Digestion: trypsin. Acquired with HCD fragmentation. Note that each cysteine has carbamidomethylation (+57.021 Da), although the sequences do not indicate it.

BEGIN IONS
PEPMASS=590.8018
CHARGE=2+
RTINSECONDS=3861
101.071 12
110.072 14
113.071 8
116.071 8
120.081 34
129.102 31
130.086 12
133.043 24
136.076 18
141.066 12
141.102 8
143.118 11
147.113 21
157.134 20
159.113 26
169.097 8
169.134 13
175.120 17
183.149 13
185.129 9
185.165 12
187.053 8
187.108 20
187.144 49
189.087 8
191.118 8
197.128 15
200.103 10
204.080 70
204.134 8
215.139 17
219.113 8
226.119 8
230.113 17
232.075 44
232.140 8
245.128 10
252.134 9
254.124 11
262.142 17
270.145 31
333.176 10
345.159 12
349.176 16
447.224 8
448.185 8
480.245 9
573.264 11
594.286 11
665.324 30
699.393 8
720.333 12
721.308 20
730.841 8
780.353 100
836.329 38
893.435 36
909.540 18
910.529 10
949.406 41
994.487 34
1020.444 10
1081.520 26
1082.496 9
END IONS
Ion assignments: 120.081 immonium F, 129.102 y1-18, 130.086 y1-17, 147.113 y1, 159.113 a2, 169.097 b2-18, 187.108 b2, 262.142 y2, 270.145 b3-18, 333.176 y3, 447.224 y8(2+), 448.185 DANF internal, 480.245 y4, 594.286 y5, 665.324 y6, 780.353 y7, 893.435 y8, 994.487 y9, 1081.520 y10
Leading candidate: VSTIDANFADK [high, 90%]
PTMs: none; Formula: C51H81N13O19; Theoretical neutral mass: 1179.5772 Da; Precursor mass error: +10.1 ppm; Matched intensity: 40%; Cleavages seen: 10 of 10; Measured neutral mass: 1179.589 Da; Specificity: one end was not made by the enzyme